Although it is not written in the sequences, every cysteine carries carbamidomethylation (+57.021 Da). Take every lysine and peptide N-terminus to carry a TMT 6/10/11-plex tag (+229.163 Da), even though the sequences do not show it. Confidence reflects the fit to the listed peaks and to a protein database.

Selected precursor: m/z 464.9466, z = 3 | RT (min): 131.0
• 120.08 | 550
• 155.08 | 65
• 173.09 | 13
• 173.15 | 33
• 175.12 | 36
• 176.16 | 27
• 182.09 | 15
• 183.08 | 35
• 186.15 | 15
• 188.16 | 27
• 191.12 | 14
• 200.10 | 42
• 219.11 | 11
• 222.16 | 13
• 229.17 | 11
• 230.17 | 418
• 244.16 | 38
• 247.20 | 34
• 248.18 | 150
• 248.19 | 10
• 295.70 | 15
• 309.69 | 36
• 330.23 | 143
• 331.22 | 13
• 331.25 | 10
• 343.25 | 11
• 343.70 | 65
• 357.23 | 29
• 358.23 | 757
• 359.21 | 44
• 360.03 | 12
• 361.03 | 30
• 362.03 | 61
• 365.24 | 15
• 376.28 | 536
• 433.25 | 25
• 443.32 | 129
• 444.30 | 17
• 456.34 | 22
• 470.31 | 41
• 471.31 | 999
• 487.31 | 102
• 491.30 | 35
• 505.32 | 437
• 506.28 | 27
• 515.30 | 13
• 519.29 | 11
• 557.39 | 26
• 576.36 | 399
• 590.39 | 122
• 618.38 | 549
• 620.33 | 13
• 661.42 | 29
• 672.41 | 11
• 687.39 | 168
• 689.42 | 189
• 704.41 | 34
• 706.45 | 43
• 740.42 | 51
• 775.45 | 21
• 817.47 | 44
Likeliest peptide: QLFAQAEK (99%)
Molecular formula: C58[13C]8H107N13[15N]2O17
Monoisotopic mass: 1391.8178 Da
Backbone bonds with an ion: 7 of 7
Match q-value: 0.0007
Taxon: Homo sapiens
Order not fixed by the main ion series: none
Peak assignments:
* 471.31 = b2
* 358.23 = b1
* 120.08 = F immonium
* 618.38 = b3
* 376.28 = y1
* 505.32 = y2
* 230.17 = tag ion
* 576.36 = y3
* 689.42 = b4
* 687.39 = y4-NH3
* 330.23 = a1
* 443.32 = a2
* 590.39 = a3
* 487.31 = y2-H2O
* 343.70 = y4-H2O^2
* 817.47 = b5
* 200.10 = internal-AQ
* 244.16 = y2-H2O^2
* 704.41 = y4
* 661.42 = a4
* 775.45 = y5
* 191.12 = internal-FA-CO
* 219.11 = internal-FA

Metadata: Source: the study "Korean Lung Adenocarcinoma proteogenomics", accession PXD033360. Sample origin: Homo sapiens. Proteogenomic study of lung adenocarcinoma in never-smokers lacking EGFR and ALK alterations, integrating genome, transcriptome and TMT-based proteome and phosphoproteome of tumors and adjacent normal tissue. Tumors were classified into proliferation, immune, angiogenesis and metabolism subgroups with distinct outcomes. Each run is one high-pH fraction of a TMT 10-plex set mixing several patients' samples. Recorded for this sample: material: lung tissue; clinical group: never-smoker lung adenocarcinoma without EGFR or ALK alteration; extract: tryptic peptides, high-pH reversed-phase fraction, global proteome; fraction: 12. The digestion used trypsin. Spectra were recorded on Q Exactive using HCD fragmentation.